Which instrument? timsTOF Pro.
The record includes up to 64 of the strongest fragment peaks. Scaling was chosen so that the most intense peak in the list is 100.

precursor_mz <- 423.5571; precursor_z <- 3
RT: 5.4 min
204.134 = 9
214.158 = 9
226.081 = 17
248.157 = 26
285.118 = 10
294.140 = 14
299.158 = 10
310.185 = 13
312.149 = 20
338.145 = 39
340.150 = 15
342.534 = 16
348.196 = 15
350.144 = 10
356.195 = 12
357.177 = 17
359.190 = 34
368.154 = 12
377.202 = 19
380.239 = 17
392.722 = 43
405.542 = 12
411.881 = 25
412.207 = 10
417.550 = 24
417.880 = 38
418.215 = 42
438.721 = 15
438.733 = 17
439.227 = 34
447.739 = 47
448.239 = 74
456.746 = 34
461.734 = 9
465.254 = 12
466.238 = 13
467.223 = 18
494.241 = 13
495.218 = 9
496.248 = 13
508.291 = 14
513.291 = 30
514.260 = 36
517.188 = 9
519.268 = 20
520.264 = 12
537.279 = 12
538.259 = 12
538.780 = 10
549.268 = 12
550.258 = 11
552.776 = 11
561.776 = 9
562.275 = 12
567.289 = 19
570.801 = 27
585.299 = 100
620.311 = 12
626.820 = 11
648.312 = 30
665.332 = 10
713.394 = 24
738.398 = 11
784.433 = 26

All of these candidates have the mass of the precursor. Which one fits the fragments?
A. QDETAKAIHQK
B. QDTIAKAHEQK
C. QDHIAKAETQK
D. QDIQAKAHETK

D
b and y ions matched: 3 for A, 3 for B, 4 for C and 12 for D.

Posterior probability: 99%
Fragment assignments:
ion	m/z
b2-18	226.081
y2	248.157
int AHE	338.145
b3-17	340.150
y6-18(2+)	348.196
int HET-18	350.144
b3	357.177
y3-18	359.190
int HET	368.154
y3	377.202
y7(2+)	392.722
precursor-18(3+)	417.550
precursor-17(3+)	417.880
precursor-17(3+) M+1	418.215
y8-18(2+)	447.739
y8-17(2+)	448.239
y8(2+)	456.746
int KAHE	466.238
b4-18	467.223
y4-18	496.248
y9(2+)	513.291
y4	514.260
b5-18	538.259
b10-18(2+)	552.776
b10(2+)	561.776
b10(2+) M+1	562.275
y5-18	567.289
y10(2+)	570.801
y5	585.299
y6	713.394
y7	784.433